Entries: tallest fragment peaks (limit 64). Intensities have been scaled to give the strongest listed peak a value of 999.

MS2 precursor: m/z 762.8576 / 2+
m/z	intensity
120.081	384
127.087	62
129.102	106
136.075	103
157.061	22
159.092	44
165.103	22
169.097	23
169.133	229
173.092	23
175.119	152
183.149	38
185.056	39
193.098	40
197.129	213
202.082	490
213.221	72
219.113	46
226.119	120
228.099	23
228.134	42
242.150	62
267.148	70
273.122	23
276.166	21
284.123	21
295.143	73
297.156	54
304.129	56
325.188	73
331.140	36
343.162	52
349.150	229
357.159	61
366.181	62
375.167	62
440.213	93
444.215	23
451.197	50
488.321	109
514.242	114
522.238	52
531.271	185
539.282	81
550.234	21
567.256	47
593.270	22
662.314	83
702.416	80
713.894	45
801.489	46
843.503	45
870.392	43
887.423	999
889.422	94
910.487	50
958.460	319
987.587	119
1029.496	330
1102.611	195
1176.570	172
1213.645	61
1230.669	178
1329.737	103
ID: SNFFAAPQMPQMR
P(correct): 0.99
Elemental formula: C67H101N19O18S2 | Theoretical neutral mass: 1523.7013 Da | Precursor mass error: -0.5 ppm | Explained intensity: 60% | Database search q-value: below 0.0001 | Protein match: Uncharacterized protein (DPMN_183030, A0A9D4I575) | Organism: Dreissena polymorpha | Order not fixed by the main ion series: S1-N2, P7-Q8, P10-M12
Ion assignments:
120.081	384	immonium F
127.087	62	none
129.102	106	none
136.075	103	none
157.061	22	none
159.092	44	none
165.103	22	none
169.097	23	int(AP)
169.133	229	none
173.092	23	none
175.119	152	y1
183.149	38	none
185.056	39	b2-17
193.098	40	none
197.129	213	none
202.082	490	b2
213.221	72	none
219.113	46	int(FA)
226.119	120	int(PQ)
228.099	23	none
228.134	42	none
242.150	62	none
267.148	70	int(FF-28)
273.122	23	none
276.166	21	none
284.123	21	none
295.143	73	int(FF)
297.156	54	int(APQ)
304.129	56	none
325.188	73	none
331.140	36	b3-18
343.162	52	none
349.150	229	b3
357.159	61	int(PQM)
366.181	62	int(FFA)
375.167	62	none
440.213	93	none
444.215	23	y7^2
451.197	50	none
488.321	109	none
514.242	114	y4-17
522.238	52	none
531.271	185	y4
539.282	81	none
550.234	21	b5-17
567.256	47	b5
593.270	22	none
662.314	83	y5
702.416	80	none
713.894	45	none
801.489	46	none
843.503	45	none
870.392	43	y7-17
887.423	999	y7
889.422	94	none
910.487	50	none
958.460	319	y8
987.587	119	none
1029.496	330	y9
1102.611	195	none
1176.570	172	y10
1213.645	61	none
1230.669	178	none
1329.737	103	none
Looks chimeric with: VPVQDVSVVDLTVR (2+), giving b2 (197.129) | y4 (488.321) | b5 (539.282) | y6 (702.416) | y7 (801.489) | y9 (987.587) | y10 (1102.611) | y11 (1230.669) | y12 (1329.737)

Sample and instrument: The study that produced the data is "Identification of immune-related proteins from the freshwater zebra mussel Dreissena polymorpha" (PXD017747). Organism of origin: Dreissena polymorpha. Digested with trypsin. The instrument used was Q Exactive HF.